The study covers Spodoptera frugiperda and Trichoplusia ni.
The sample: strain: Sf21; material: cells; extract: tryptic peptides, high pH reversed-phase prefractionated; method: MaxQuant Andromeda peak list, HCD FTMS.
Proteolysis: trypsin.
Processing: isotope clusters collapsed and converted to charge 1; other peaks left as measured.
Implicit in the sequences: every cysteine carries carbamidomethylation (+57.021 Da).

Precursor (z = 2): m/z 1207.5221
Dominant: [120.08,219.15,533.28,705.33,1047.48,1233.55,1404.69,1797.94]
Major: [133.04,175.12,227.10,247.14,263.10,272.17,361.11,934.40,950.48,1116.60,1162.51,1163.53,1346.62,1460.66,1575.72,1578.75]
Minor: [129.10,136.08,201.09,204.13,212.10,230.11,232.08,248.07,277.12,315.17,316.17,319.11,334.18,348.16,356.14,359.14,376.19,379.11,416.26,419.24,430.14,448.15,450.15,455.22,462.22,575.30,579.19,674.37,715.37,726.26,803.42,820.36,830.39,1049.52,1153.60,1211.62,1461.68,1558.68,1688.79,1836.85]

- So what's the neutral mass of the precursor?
  2413.030 Da, which is the difference m/z − 1.00728 multiplied by 2.

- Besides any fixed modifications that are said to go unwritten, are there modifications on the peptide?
  No reportable modification.

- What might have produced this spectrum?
  1. MSCAEFIDNLADLNDGDNFPR | confident

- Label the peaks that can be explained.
  immonium F 120.08 | immonium C(cam) 133.04 | y1 175.12 | internal-AE 201.09 | internal-CA 232.08 | internal-SC 248.07 | y2 272.17 | internal-EF 277.12 | internal-SCA 319.11 | internal-AEF 348.16 | internal-FID 376.19 | b3 379.11 | y3 419.24 | internal-SCAE 448.15 | b4 450.15 | y4 533.28 | b5 579.19 | y6 705.33 | b6 726.26 | y7 820.36 | y8 934.40 | y9 1047.48 | y10 1162.51 | y11 1233.55 | y12 1346.62 | y14-NH3 1558.68 | y14 1575.72 | y15 1688.79

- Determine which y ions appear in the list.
  y1, y2, y3, y4, y6, y7, y8, y9, y10, y11, y12, y14 and y15.